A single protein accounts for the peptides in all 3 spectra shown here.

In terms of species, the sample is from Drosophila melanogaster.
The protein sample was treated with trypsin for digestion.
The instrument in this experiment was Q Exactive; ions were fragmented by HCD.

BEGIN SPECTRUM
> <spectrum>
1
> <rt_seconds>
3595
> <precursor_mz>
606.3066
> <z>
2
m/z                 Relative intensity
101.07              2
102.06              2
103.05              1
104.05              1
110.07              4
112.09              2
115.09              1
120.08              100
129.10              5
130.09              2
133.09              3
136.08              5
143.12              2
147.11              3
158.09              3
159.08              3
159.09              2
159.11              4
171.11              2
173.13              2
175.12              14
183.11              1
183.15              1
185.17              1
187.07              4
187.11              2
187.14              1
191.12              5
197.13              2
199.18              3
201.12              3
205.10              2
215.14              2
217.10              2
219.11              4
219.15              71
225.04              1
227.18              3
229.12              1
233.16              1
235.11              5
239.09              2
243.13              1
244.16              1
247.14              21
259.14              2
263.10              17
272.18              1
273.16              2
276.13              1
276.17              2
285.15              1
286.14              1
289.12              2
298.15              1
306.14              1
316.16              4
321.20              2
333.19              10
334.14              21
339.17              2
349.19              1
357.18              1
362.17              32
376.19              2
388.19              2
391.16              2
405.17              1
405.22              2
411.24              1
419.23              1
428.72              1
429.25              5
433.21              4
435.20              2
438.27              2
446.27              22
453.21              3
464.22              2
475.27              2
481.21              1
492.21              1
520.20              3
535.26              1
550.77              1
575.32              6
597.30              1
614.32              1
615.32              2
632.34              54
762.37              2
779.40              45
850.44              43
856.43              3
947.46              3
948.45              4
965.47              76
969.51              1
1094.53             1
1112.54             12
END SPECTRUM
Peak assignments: 175.12 y1 +R, 276.17 y2 +T, 333.19 y3 +G, 446.27 y4 +I, 575.32 y5 +E, 632.34 y6 +G, 779.40 y7 +F, 850.44 y8 +A, 965.47 y9 +D, 1112.54 y10 +F, 247.14 b2 +VF, 362.17 b3 +D, 433.21 b4 +A, 158.09 y1-NH3, 259.14 y2-NH3, 316.16 y3-NH3, 429.25 y4-NH3, 614.32 y6-H2O, 615.32 y6-NH3, 762.37 y7-NH3, 947.46 y9-H2O, 948.45 y9-NH3, 1094.53 y10-H2O, 219.15 a2, 597.30 precursor-H2O++, 143.12 internal-IG-CO, 159.08 internal-GT, 171.11 internal-IG, 187.07 internal-DA, 191.12 internal-AF-CO, 205.10 internal-FG, 215.14 internal-EI-CO, 219.11 internal-AF, 235.11 internal-FD-CO, 243.13 internal-EI, 263.10 internal-FD, 276.13 internal-AFG, 334.14 internal-FDA, 357.18 internal-GEIG, 391.16 internal-DAFG, 481.21 internal-FDAF, 102.06 immonium E, 112.09 immonium R-NH3, 120.08 immonium F
Interpretation: VFDAFGEIGTR
Match probability: 99%

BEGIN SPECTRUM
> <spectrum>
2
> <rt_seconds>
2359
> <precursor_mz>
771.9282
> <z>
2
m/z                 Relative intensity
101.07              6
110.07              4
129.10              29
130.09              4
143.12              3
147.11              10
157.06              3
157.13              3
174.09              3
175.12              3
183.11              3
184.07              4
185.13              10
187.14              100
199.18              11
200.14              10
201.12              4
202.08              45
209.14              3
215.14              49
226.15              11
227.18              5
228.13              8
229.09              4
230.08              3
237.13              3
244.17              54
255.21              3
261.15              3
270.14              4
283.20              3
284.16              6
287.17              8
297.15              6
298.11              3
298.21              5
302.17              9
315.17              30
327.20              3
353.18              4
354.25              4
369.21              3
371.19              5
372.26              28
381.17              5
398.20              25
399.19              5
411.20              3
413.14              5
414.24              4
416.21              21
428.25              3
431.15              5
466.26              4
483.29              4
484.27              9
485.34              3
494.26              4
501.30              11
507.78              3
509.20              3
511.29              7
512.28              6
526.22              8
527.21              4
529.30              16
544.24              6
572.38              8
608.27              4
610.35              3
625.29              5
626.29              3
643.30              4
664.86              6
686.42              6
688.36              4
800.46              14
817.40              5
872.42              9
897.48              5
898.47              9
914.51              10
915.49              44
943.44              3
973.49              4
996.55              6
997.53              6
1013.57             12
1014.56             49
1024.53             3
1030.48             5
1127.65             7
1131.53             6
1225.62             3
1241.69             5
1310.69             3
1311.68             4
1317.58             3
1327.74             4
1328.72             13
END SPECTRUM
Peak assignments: 147.11 y1 +K, 244.17 y2 +P, 372.26 y3 +K, 485.34 y4 +I, 572.38 y5 +S, 686.42 y6 +N, 800.46 y7 +N, 915.49 y8 +N[Deamidated], 1014.56 y9 +V, 507.78 y9++, 1127.65 y10 +I, 1241.69 y11 +N, 1328.72 y12 +S, 664.86 y12++, 215.14 b2 +TL, 302.17 b3 +S, 416.21 b4 +N, 529.30 b5 +I, 129.10 y1-H2O, 130.09 y1-NH3, 226.15 y2-H2O, 354.25 y3-H2O, 897.48 y8-H2O, 898.47 y8-NH3, 996.55 y9-H2O, 997.53 y9-NH3, 1310.69 y12-H2O, 284.16 b3-H2O, 398.20 b4-H2O, 511.29 b5-H2O, 610.35 b6-H2O, 187.14 a2, 501.30 a5, 174.09 internal-SN-CO, 183.11 internal-LS-H2O, 184.07 internal-SN-H2O, 200.14 internal-NI-CO, 201.12 internal-LS, 202.08 internal-SN, 228.13 internal-NI, 229.09 internal-NN, 230.08 internal-N[Deamidated]N, 297.15 internal-LSN-H2O, 315.17 internal-LSN, 327.20 internal-NIV, 428.25 internal-LSNI, 431.15 internal-N[Deamidated]NNS
Interpretation: TLSNIVN[Deamidated]NNSIKPK
Match probability: 95%

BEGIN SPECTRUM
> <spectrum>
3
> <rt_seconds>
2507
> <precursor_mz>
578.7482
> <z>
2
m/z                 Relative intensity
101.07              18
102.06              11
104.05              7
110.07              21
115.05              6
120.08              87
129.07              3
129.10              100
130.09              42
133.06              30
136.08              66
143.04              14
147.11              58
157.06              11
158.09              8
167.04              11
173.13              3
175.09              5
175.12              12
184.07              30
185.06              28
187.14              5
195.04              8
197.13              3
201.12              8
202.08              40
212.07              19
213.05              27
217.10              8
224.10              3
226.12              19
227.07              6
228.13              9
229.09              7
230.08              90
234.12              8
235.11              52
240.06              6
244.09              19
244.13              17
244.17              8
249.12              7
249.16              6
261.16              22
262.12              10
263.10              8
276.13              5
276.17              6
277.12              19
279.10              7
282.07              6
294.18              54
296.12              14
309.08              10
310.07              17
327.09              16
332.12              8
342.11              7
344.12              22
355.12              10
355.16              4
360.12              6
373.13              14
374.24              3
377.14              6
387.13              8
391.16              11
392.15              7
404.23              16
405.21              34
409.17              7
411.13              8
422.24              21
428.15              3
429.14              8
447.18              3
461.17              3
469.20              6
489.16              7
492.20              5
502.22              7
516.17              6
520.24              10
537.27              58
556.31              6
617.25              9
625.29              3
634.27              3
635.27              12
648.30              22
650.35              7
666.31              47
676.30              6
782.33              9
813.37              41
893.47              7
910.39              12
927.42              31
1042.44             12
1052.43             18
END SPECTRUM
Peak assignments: 147.11 y1 +K, 294.18 y2 +F, 422.24 y3 +Q, 537.27 y4 +D, 666.31 y5 +E, 813.37 y6 +F, 927.42 y7 +N, 1042.44 y8 +D, 230.08 b2 +ND, 344.12 b3 +N, 129.10 y1-H2O, 130.09 y1-NH3, 276.17 y2-H2O, 404.23 y3-H2O, 405.21 y3-NH3, 520.24 y4-NH3, 648.30 y5-H2O, 910.39 y7-NH3, 212.07 b2-H2O, 213.05 b2-NH3, 327.09 b3-NH3, 202.08 a2, 234.12 internal-NF-CO, 244.09 internal-DQ, 249.12 internal-FE-CO, 262.12 internal-NF, 276.13 internal-QF, 277.12 internal-FE, 355.12 internal-EDQ-H2O, 373.13 internal-EDQ, 377.14 internal-DNF, 392.15 internal-FED, 101.07 immonium Q, 102.06 immonium E, 120.08 immonium F
Interpretation: NDNFEDQFK
Match probability: 99%

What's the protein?
Epidermal growth factor receptor pathway substrate clone 15, isoform A (Eps-15, Q9W111).

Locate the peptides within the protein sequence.
VFDAFGEIGTR (956-966), TLSNIVNNNSIKPK (1036-1049), NDNFEDQFK (1167-1175).

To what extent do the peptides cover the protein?
Out of 1253 residues, 34; that is 3%.